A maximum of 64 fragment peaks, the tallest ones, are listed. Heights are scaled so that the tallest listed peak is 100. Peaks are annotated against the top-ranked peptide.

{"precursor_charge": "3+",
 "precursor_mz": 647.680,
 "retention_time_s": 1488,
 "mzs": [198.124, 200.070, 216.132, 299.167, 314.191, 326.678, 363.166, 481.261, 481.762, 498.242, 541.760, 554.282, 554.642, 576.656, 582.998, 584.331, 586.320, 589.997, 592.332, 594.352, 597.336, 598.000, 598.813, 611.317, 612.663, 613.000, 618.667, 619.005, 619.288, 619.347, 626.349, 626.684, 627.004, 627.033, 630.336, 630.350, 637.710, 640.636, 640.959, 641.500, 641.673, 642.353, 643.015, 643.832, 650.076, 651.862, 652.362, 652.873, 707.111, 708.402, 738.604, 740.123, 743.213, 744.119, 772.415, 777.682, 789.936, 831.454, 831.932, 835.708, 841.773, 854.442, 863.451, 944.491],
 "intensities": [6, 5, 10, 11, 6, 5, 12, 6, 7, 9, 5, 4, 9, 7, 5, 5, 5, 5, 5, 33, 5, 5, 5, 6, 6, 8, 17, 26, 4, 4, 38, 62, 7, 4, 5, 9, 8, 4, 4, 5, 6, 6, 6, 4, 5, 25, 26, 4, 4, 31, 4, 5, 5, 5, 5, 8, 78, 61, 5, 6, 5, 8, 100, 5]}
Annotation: b2-H2O 198.124, b2 216.132, b3 363.166, y8++ 481.261, b8-H2O++ 481.762, y10++ 594.352, y15+++ 618.667, y15+++ 13C 619.005, parent-CH4SO+++ 626.349, parent-CH4SO+++ 13C 626.684, parent-H2O+++ 641.673, y11++ 651.862, y11++ 13C 652.362, y12++ 708.402, y13++ 789.936, y14-CH4SO++ 831.454, y14-H2O++ 854.442, y14++ 863.451, y8-NH3 944.491
Candidates:
* SKM[+15.9949]YLDLLSQSQRRLS (prob. 90%)
Theoretical neutral mass: 1940.0149 Da | Bonds covered: 7 of 15

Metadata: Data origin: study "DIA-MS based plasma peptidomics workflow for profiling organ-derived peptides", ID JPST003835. The analysed material came from Mus musculus. Experimental condition: material: cerebellum; extract: endogenous peptide extract. No protease step here; the peptides were measured undigested. Instrument for these spectra: timsTOF HT.